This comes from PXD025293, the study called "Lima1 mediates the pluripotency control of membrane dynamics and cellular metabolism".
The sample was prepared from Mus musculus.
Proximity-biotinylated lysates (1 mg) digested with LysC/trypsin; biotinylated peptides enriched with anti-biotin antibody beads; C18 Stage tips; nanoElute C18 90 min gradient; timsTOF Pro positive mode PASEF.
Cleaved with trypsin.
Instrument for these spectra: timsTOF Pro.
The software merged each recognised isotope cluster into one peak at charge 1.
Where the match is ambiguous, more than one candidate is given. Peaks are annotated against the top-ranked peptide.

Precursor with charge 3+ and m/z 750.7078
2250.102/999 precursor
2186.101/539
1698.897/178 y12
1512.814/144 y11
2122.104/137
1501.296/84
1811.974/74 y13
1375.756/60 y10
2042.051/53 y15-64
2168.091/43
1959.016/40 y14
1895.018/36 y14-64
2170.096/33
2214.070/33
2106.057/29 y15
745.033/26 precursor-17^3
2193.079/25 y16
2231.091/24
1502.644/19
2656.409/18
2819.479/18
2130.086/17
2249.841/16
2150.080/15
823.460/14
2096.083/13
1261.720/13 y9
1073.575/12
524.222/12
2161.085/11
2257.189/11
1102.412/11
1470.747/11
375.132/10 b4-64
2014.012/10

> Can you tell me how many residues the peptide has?
17 amino acid residues.

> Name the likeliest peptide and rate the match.
* GSM[Oxidation]M[Oxidation]LWHNLNYWQLLRR (prob. 0.99)

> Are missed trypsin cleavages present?
The number of missed sites is 1: after R16.

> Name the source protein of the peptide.
Peroxisomal carnitine O-octanoyltransferase (Crot, Q9DC50), residues 125 to 141.